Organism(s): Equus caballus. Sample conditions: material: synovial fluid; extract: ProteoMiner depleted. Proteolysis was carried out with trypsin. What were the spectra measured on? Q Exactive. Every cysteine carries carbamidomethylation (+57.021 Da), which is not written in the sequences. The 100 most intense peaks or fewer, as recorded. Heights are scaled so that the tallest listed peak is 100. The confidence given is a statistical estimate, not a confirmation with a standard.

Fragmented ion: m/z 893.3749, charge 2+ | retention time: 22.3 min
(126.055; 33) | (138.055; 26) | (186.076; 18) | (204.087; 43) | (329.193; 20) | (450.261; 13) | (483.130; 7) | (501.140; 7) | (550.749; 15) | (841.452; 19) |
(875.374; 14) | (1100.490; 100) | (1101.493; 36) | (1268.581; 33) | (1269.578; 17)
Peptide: ECNNPAPQNGGASCPGR
P(correct): 90%
Could also be: n/a
Modified residues: only the fixed ones
Calculated mass: 1784.7319 Da
Explained intensity: 60%
Backbone bonds with an ion: 4 of 16
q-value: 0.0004
Protein match: Complement C8 alpha chain (C8A, A0A5F5PQS3)
Residues: 566-582
Taxon: Equus caballus
Neutral mass: 1784.735 Da
Residues the ladder does not order: E1-N4, P5-A6, P7-Q8, N9-C14, P15-R17
Assignments: 329.193 is y3 | 875.374 is y9 | 1100.490 is y11 | 550.749 is y11(2+) | 1268.581 is y13 | 501.140 is b4-17 | 1101.493 is y11+i | 1269.578 is y13+i